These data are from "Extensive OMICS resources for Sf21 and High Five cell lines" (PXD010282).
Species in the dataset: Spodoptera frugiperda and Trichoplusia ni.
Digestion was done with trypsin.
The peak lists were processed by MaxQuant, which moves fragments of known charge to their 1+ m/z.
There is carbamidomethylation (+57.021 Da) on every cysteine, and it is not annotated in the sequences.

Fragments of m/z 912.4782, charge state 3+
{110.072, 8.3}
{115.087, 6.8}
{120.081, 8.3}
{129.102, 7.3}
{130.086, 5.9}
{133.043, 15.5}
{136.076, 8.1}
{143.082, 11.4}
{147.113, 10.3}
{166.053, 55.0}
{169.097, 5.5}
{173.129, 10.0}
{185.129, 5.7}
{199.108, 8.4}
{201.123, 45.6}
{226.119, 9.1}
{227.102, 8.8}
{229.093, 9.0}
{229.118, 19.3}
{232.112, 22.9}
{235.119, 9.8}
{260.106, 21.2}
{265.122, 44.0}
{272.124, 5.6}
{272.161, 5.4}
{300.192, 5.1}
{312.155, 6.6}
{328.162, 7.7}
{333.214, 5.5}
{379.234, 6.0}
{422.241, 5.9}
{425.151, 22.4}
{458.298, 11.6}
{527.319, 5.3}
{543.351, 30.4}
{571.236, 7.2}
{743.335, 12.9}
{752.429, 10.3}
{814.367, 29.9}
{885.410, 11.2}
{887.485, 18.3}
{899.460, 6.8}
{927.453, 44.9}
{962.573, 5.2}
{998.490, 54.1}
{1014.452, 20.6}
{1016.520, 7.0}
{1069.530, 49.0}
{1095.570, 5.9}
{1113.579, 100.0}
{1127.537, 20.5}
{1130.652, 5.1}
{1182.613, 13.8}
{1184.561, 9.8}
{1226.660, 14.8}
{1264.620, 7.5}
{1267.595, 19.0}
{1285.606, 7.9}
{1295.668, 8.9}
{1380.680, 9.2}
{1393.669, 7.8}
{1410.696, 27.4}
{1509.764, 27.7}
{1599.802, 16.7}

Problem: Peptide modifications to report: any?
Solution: Nope.

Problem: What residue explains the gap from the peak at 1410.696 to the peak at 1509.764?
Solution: A residue mass of 99.068, that of valine (V), matches the observed gap of 99.068.

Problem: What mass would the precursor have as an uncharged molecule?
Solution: 2734.413 Da, from (m/z − 1.00728) × 3.

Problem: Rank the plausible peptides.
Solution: REEAQEAIAALNNVIPEGGTEPLSVK
Chance of being right: 99%

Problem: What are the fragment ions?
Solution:
AA-CO internal: 115.087
y1-H2O: 129.102
y1-NH3: 130.086
AA internal: 143.082
y1: 147.113
LS-CO internal: 173.129
AI internal: 185.129
PE-CO internal: 199.108
LS internal: 201.123
PE internal: 227.102
NN internal: 229.093
LSV internal: 300.192
NNV internal: 328.162
y3: 333.214
y5: 543.351
PEGGTE internal: 571.236
b6: 743.335
b7: 814.367
y9: 887.485
a8: 899.460
b8: 927.453
b9: 998.490
y10: 1016.520
b10: 1069.530
y11-H2O: 1095.570
y11: 1113.579
b11: 1182.613
y12: 1226.660
b13-NH3: 1393.669
b13: 1410.696
b14: 1509.764